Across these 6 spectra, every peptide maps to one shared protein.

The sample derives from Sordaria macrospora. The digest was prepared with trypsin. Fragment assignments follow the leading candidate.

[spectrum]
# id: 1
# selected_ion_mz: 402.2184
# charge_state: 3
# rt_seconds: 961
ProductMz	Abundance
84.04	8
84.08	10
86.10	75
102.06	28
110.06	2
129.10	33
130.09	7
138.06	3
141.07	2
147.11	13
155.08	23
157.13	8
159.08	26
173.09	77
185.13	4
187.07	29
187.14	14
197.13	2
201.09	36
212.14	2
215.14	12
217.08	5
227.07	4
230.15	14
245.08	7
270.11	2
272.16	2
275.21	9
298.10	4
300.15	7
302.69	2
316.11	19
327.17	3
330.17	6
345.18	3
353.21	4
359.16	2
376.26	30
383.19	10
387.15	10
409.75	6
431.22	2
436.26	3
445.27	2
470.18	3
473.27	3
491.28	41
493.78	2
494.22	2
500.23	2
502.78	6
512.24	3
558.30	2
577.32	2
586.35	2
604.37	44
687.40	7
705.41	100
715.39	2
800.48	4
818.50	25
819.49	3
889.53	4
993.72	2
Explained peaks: 705.41 [y6], 173.09 [a2], 86.10 [imm. L/I], 604.37 [y5], 491.28 [y4], 201.09 [b2], 129.10 [y1-H2O], 376.26 [y3], 187.07 [internal-DA], 102.06 [imm. E], 159.08 [internal-DA-CO], 818.50 [y7], 316.11 [b3], 230.15 [internal-TK], 187.14 [internal-LT-CO], 147.11 [y1], 215.14 [internal-LT], 84.08 [imm. K-NH3], 387.15 [b4], 275.21 [y2], 84.04 [imm. E-H2O], 157.13 [internal-AL-CO], 687.40 [y6-H2O], 300.15 [internal-DAL], 245.08 [internal-ED], 130.09 [y1-NH3], 502.78 [y9^2+], 330.17 [internal-TLD], 409.75 [y7^2+], 217.08 [internal-DT], 185.13 [internal-AL], 227.07 [internal-ED-H2O], 298.10 [b3-H2O], 800.48 [y7-H2O], 889.53 [y8], 353.21 [y6^2+], 345.18 [internal-DTK], 436.26 [y8-H2O^2+], 327.17 [internal-DTK-H2O], 473.27 [y4-H2O], 302.69 [y5^2+], 558.30 [y10-H2O^2+], 212.14 [internal-TK-H2O], 586.35 [y5-H2O], 493.78 [y9-H2O^2+], 445.27 [y8^2+], 197.13 [internal-LT-H2O], 359.16 [a4], 500.23 [b5]
Proposed peptides:
- AEDALTLDTKK 0.99

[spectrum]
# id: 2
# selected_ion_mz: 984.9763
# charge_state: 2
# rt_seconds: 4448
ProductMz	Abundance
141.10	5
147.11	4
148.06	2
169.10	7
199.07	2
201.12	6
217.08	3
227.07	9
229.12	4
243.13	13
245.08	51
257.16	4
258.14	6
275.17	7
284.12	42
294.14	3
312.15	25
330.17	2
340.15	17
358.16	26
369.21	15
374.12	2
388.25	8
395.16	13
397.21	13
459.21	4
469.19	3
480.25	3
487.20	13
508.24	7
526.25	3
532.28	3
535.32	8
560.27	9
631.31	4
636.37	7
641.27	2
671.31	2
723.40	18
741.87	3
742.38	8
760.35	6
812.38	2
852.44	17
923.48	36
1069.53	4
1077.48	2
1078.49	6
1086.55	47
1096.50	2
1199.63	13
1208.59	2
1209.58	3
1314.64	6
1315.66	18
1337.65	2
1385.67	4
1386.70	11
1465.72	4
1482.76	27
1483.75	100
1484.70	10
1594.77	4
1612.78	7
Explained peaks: 245.08 [b2], 1086.55 [y9], 284.12 [internal-PAD], 923.48 [y8], 1482.76 [y13], 358.16 [b3], 723.40 [y6], 340.15 [b3-H2O], 852.44 [y7], 487.20 [b4], 243.13 [internal-IE], 397.21 [internal-PADI], 1199.63 [y10], 227.07 [b2-H2O], 560.27 [internal-PADIY], 535.32 [y4], 388.25 [y3], 636.37 [y5], 275.17 [y2], 169.10 [internal-PA], 258.14 [y2-NH3], 1314.64 [y11], 201.12 [internal-DI-CO], 141.10 [internal-PA-CO], 257.16 [y2-H2O], 147.11 [y1], 631.31 [internal-PADIYA], 1594.77 [y14-NH3], 1069.53 [y9-NH3], 229.12 [internal-DI], 1385.67 [y12], 459.21 [a4], 1465.72 [y13-NH3], 217.08 [a2], 741.87 [y13^2+], 469.19 [b4-H2O], 330.17 [a3]
Proposed peptides:
- EDIEPADIYAESTFLQK 0.99

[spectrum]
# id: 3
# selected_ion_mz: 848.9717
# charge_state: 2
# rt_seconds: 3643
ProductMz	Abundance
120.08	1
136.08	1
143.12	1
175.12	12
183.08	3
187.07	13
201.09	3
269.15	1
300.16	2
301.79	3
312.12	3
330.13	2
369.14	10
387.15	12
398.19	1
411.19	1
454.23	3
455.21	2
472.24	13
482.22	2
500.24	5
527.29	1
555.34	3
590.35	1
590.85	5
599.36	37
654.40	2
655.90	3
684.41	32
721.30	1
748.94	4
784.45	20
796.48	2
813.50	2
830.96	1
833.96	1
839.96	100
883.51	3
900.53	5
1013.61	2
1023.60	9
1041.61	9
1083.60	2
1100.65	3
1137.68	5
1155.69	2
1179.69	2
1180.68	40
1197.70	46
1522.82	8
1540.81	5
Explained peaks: 839.96 [parent-H2O^2+], 1197.70 [y12], 1180.68 [y12-NH3], 599.36 [y12^2+], 684.41 [y14^2+], 784.45 [y16^2+], 472.24 [a5], 187.07 [internal-EG], 387.15 [b4], 175.12 [y1], 369.14 [b4-H2O], 1522.82 [b16], 500.24 [b5], 590.85 [y12-NH3^2+], 900.53 [y9], 748.94 [y15^2+], 312.12 [b3-H2O], 655.90 [y13^2+], 1100.65 [y11], 883.51 [y9-NH3], 555.34 [y5-NH3], 201.09 [b2], 183.08 [b2-H2O], 330.13 [b3], 813.50 [y8], 1013.61 [y10], 482.22 [b5-H2O], 654.40 [y6-NH3], 300.16 [internal-EGI], 796.48 [y8-NH3], 1179.69 [y12-H2O], 590.35 [y12-H2O^2+]
Proposed peptides:
- EAEGIPSLSAAVGALRR 0.99

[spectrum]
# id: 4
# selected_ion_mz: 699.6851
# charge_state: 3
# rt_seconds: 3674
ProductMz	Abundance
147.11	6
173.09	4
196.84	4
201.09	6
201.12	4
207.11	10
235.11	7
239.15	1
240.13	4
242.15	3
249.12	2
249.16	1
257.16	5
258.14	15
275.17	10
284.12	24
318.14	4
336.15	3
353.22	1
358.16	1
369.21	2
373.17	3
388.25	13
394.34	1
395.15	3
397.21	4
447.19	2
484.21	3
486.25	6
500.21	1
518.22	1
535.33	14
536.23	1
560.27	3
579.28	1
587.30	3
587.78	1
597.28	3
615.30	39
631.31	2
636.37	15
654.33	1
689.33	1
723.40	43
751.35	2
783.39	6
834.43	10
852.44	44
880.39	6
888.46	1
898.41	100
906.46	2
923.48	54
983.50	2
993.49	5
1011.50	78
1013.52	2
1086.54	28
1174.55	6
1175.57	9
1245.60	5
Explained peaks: 898.41 [b8], 1011.50 [b9], 923.48 [y8], 852.44 [y7], 723.40 [y6], 615.30 [b5], 1086.54 [y9], 284.12 [internal-PAD], 258.14 [b2], 636.37 [y5], 535.33 [y4], 388.25 [y3], 207.11 [internal-YA-CO], 275.17 [y2], 834.43 [y7-H2O], 235.11 [internal-YA], 486.25 [b4], 1174.55 [b10], 201.09 [internal-AE], 880.39 [b8-H2O], 783.39 [b7], 257.16 [y2-H2O], 993.49 [b9-H2O], 1245.60 [b11], 318.14 [internal-STF-H2O], 173.09 [internal-AE-CO], 397.21 [internal-PADI], 240.13 [b2-H2O], 336.15 [internal-STF], 587.30 [a5], 597.28 [b5-H2O], 373.17 [b3], 560.27 [internal-PADIY], 242.15 [internal-LQ], 983.50 [a9], 906.46 [y8-NH3], 631.31 [internal-PADIYA], 249.12 [internal-TF], 579.28 [b10-NH3^2+], 587.78 [b10^2+], 358.16 [internal-EDI]
Proposed peptides:
- KEDIEPADIYAESTFLQK 0.99

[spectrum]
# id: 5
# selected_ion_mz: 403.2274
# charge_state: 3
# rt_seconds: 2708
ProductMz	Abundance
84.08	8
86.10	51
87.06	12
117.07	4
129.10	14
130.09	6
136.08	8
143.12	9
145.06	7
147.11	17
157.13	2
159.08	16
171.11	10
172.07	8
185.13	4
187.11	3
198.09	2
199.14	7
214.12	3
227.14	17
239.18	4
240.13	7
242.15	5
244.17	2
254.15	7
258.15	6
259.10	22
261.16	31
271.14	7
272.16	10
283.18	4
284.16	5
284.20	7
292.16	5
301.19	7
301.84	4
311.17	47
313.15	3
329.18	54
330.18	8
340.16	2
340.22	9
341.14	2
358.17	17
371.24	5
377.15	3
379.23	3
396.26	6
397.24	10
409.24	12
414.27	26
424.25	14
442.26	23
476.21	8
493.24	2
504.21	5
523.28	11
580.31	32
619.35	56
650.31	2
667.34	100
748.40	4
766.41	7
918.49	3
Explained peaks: 667.34 [y6], 329.18 [b4], 86.10 [imm. L/I], 311.17 [b4-H2O], 580.31 [y5], 414.27 [a5], 442.26 [b5], 259.10 [internal-SGN], 358.17 [internal-VSGN], 147.11 [y1], 159.08 [b2], 424.25 [b5-H2O], 129.10 [y1-H2O], 87.06 [imm. N], 409.24 [y3], 523.28 [y4], 171.11 [internal-LG], 272.16 [b3], 143.12 [internal-LG-CO], 84.08 [imm. K-NH3], 136.08 [imm. Y], 172.07 [internal-GN], 301.19 [a4], 284.20 [internal-LGL], 145.06 [internal-SG], 254.15 [b3-H2O], 271.14 [internal-GNV], 766.41 [y7], 130.09 [y1-NH3], 242.15 [internal-ALG], 292.16 [y2-H2O], 185.13 [internal-AL], 748.40 [y7-H2O], 117.07 [internal-SG-CO], 918.49 [y9-H2O], 214.12 [internal-NV], 187.11 [internal-VS], 244.17 [a3], 650.31 [y6-NH3], 157.13 [internal-AL-CO]
Proposed peptides:
- SALGLVSGNVYK 0.99

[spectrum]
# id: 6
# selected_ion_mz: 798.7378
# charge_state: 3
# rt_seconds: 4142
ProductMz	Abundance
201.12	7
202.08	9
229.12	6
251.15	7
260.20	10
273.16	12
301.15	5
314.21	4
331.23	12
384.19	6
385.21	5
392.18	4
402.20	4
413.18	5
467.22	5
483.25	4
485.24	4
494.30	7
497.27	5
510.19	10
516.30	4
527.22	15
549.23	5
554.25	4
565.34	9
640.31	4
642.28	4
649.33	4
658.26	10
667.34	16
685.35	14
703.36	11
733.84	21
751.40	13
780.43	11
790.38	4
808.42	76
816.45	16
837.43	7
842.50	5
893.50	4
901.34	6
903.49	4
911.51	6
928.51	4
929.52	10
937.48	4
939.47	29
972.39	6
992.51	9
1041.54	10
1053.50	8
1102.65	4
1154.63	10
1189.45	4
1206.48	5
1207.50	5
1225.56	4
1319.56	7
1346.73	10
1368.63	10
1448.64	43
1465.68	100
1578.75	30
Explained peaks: 1465.68 [y15], 808.42 [y8], 1448.64 [y15-NH3], 1578.75 [y16], 939.47 [y9], 816.45 [b9], 527.22 [internal-PGSGNN], 685.35 [b8-H2O], 751.40 [y7], 331.23 [y3], 273.16 [a4], 703.36 [b8], 260.20 [y2], 929.52 [b10], 1368.63 [y14], 202.08 [b3], 565.34 [y5], 1053.50 [y10], 494.30 [y4], 201.12 [internal-VT], 911.51 [b10-H2O], 384.19 [b5-H2O], 413.18 [internal-PGSGN], 301.15 [b4], 485.24 [b6-H2O], 314.21 [y3-NH3], 937.48 [y19-H2O^2+], 402.20 [b5]
Proposed peptides:
- SGGVTTSLILPGSGNNMGGEAYAIK 0.99

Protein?
Amidohydrolase-related domain-containing protein (SMACR_09539, A0A8S9A0V4).

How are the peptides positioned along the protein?
SGGVTTSLILPGSGNNMGGEAYAIK (228-252), AEDALTLDTKK (656-666), EAEGIPSLSAAVGALRR (727-743), KEDIEPADIYAESTFLQK (755-772), EDIEPADIYAESTFLQK (756-772), SALGLVSGNVYK (903-914).

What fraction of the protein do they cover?
Sequence coverage is 9% (83 of 955 residues).